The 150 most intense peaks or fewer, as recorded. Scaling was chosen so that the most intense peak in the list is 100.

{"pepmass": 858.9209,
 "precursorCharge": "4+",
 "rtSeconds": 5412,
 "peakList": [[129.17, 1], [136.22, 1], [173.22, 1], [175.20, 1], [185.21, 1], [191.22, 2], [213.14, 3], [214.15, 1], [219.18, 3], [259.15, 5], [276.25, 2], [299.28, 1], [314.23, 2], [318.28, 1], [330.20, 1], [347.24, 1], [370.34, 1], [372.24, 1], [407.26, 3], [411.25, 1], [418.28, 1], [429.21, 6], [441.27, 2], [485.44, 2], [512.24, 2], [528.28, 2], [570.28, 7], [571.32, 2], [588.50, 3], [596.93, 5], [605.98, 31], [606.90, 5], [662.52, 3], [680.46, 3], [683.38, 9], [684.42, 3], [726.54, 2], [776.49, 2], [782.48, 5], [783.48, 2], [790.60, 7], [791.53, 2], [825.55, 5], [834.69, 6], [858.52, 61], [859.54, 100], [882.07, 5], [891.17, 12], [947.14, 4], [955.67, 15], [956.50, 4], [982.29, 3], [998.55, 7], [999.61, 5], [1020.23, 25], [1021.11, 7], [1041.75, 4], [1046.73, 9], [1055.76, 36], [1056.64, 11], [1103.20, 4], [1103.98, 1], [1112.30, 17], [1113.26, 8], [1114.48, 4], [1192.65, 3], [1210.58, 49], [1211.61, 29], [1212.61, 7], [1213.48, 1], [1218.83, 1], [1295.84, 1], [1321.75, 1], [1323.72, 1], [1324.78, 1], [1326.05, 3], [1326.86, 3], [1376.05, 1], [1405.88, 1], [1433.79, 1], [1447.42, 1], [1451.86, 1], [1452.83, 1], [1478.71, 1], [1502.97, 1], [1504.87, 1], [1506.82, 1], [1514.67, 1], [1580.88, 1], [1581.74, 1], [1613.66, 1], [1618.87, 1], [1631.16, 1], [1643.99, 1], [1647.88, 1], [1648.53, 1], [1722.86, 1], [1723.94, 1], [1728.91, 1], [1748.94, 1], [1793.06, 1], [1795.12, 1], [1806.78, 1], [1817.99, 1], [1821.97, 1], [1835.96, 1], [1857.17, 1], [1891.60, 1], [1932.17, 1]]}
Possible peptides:
1. AFVASRGTKQEEFESIEEALPDTDVLYMTR (near certain)
Modified residues: none | Formula: C150H234N38O52S | Calculated monoisotopic mass: 3431.6555 Da | Error: -0.3 ppm | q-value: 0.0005 | Precursor neutral mass: 3431.654 Da | Residues the ladder does not order: A1-F2, A4-T8, K9-F13, E14-S15, P21-D22, T23-D24
Peak annotations: 1210.58 = y10, 1055.76 = b19^2+, 605.98 = y10^2+, 1211.61 = y10 13C, 1020.23 = b18^2+, 1112.30 = b20^2+, 955.67 = b17^2+, 891.17 = b16^2+, 1046.73 = b19-18^2+ or b10, 683.38 = y5, 998.55 = y8, 570.28 = y4, 790.60 = b8, 834.69 = b15^2+, 782.48 = y6, 825.55 = b15-18^2+, 999.61 = y8 13C, 596.93 = y10-18^2+, 259.15 = y2-17, 1103.20 = b20-18^2+, 219.18 = b2, 1192.65 = y10-18, 662.52 = y11^2+, 1326.05 = b24^2+, 684.42 = y5 13C, 407.26 = y3, 791.53 = b8 13C, 276.25 = y2, 571.32 = y4 13C, 726.54 = b13^2+, 191.22 = a2, 783.48 = y6 13C, 318.28 = b3, 175.20 = y1, 136.22 = imm(Y)

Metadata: Biological source: Homo sapiens. The sample: strain: MDA-MB-231; material: cell lysate; treatment: plated on fibrillar type I collagen; time: 90 min on collagen; extract: anti-GFP immunoprecipitation (GFP-Trap), on-bead digest. Protein digestion was performed with trypsin. Tandem mass spectra were obtained on Orbitrap Fusion by means of HCD fragmentation. Fragment m/z values are accurate only to about 0.5.